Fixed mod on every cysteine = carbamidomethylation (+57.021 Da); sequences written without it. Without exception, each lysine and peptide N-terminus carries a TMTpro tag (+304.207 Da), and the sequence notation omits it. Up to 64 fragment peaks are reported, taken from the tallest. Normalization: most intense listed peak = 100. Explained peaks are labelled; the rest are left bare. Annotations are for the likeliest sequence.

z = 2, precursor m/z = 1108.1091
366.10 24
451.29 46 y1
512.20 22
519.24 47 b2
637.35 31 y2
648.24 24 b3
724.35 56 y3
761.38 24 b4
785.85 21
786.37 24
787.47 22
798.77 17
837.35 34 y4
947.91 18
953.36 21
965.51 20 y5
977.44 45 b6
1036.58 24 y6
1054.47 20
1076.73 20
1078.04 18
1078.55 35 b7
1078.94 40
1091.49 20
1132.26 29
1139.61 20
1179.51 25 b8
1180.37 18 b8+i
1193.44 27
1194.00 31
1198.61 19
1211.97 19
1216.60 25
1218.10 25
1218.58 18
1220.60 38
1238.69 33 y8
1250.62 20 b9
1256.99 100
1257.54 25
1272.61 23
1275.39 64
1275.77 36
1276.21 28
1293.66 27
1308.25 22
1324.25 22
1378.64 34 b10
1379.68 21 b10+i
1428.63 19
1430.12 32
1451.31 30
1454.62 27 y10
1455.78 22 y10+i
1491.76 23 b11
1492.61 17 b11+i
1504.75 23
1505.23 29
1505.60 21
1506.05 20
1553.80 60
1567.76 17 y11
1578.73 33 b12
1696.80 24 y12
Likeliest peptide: VDEITDTTAQLSWK
Estimated probability: 99%
Monoisotopic mass: 2214.2029 Da
Precursor mass error: +0.3 ppm
Explained intensity: 39%
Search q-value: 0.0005
Observed mass: 2214.204 Da

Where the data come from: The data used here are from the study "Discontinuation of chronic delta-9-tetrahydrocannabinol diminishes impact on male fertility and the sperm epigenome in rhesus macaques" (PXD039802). This one is from Macaca mulatta. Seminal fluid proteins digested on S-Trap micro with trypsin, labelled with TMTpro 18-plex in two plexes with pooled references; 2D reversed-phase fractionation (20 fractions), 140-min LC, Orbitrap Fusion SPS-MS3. The sample: run type: fraction series; material: seminal fluid; mixed conditions: pre-THC, moderate THC, heavy THC and post-discontinuation samples plus pooled reference. enzyme=trypsin. Instrument = Orbitrap Fusion. Fragment masses are of low resolution, good to about 0.5 m/z.